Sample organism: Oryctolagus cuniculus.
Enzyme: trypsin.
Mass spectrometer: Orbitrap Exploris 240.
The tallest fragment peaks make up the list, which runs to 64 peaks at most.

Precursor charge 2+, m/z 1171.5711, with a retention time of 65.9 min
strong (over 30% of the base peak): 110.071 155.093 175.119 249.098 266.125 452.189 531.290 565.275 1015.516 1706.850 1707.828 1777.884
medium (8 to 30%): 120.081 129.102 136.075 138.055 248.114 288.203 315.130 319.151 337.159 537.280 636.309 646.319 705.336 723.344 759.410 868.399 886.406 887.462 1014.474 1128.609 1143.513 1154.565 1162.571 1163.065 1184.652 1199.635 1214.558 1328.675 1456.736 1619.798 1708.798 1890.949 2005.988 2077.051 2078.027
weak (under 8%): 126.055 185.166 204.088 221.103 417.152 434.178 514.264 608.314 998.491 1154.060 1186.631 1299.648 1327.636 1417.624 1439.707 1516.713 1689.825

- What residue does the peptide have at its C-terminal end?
  R = arginine.

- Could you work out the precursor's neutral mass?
  Neutral mass: 2341.128 Da; formula: (m/z − 1.00728) × 2.

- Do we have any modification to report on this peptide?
  No modification to report.

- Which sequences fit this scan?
  HQADIASYQEAIQQLDNELR (99%)

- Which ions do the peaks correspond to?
  m/z 110.071: immonium H
m/z 136.075: immonium Y
m/z 175.119: y(1)
m/z 248.114: b(2)-H2O
m/z 249.098: b(2)-NH3
m/z 266.125: b(2)
m/z 288.203: y(2)
m/z 315.130: int QAD
m/z 319.151: b(3)-H2O
m/z 337.159: b(3)
m/z 434.178: b(4)-H2O
m/z 452.189: b(4)
m/z 514.264: y(4)-NH3
m/z 531.290: y(4)
m/z 537.280: a(5)
m/z 565.275: b(5)
m/z 608.314: a(6)
m/z 636.309: b(6)
m/z 646.319: y(5)
m/z 705.336: b(7)-H2O
m/z 723.344: b(7)
m/z 759.410: y(6)
m/z 868.399: b(8)-H2O
m/z 886.406: b(8)
m/z 887.462: y(7)
m/z 998.491: y(8)-NH3
m/z 1014.474: b(9)
m/z 1015.516: y(8)
m/z 1128.609: y(9)
m/z 1143.513: b(10)
m/z 1162.571: parent-H2O++
m/z 1163.065: parent-NH3++
m/z 1199.635: y(10)
m/z 1214.558: b(11)
m/z 1327.636: b(12)
m/z 1328.675: y(11)
m/z 1439.707: y(12)-NH3
m/z 1456.736: y(12)
m/z 1619.798: y(13)
m/z 1689.825: y(14)-NH3
m/z 1706.850: y(14)
m/z 1777.884: y(15)
m/z 1890.949: y(16)
m/z 2005.988: y(17)
m/z 2077.051: y(18)

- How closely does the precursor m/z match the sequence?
  The error is -0.9 ppm relative to the theoretical m/z of 1171.5722.

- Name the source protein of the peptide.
  Neurofilament heavy chain (NEFH, G1SL24), residues 349 to 368.

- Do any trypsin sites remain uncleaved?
  The peptide contains none.

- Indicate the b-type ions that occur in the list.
  b2, b3, b4, b5, b6, b7, b8, b9, b10, b11 and b12.